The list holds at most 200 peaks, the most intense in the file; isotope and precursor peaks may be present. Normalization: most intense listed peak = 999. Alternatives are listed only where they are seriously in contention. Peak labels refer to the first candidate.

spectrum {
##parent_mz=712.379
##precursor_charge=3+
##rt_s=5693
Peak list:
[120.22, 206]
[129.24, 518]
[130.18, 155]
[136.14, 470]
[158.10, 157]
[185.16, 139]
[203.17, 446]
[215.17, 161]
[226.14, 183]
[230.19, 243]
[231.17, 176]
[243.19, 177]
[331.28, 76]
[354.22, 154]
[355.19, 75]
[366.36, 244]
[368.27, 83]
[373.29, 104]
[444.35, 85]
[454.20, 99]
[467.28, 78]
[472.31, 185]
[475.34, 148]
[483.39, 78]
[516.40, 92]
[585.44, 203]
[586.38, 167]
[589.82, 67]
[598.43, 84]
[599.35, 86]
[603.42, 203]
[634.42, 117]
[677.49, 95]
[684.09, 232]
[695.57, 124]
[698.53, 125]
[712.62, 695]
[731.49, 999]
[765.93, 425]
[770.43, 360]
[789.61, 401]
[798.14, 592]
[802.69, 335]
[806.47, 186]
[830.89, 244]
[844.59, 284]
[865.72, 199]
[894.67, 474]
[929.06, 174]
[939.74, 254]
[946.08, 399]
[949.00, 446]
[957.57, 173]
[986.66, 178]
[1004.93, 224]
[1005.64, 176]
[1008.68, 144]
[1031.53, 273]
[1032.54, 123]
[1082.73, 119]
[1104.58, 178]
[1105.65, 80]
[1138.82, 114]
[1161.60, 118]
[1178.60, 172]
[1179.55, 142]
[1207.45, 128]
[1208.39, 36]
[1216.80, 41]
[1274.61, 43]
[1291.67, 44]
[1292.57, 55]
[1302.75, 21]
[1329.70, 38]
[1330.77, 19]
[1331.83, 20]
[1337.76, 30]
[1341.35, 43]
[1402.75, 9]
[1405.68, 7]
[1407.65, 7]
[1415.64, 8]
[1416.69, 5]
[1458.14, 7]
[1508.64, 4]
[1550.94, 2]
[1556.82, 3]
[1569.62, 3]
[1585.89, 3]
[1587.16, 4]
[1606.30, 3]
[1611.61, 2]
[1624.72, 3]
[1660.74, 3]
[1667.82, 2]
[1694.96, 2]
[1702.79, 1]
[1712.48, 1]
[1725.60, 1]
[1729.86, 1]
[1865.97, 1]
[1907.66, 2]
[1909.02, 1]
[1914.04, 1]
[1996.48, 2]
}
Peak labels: y3 (331.28); y4 (444.35); y6 (634.42); y7 (731.49); y7^2 (366.36); y8 (844.59); y9 (957.57); y10 (1104.58); y12 (1329.70); b4^2 (203.17); b7 (677.49); b8 (806.47); b10 (1031.53); b10^2 (516.40); b11 (1178.60); b11^2 (589.82); b12 (1291.67); y1-H2O (129.24); y2-NH3 (243.19); y9-H2O (939.74); b11-NH3 (1161.60); b12-NH3 (1274.61); immonium F (120.22); immonium Y (136.14); b10+i (1032.54); y10+i (1105.65); b11+i (1179.55); y12+i (1330.77)
Leading candidate: LGYAGNTEPQFIIPSCIAIK
Estimated probability: 0.99
Mods: none; Matched intensity: 37%; Backbone bonds with an ion: 10 of 19; From protein: Actin-related protein 3 (Actr3, Q99JY9); Position in protein: 19-38; Taxon: Mus musculus; Precursor neutral mass: 2134.115 Da; Stretches of unproven order: L1-A4, G5-T7, P9-Q10, S15-C16, A18-K20

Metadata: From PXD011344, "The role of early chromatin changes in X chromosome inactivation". The sample analysed here came from Mus musculus. Sample details: strain: TX1072 female embryonic stem cell line or derived clone; material: embryonic stem cell nuclear extract; extract: anti-FLAG immunoprecipitation, on-bead digest. Proteins were subjected to digestion with trypsin. Fragment spectra were generated by HCD and measured on Orbitrap Fusion. The fragment scans are low resolution (about ±0.5 m/z).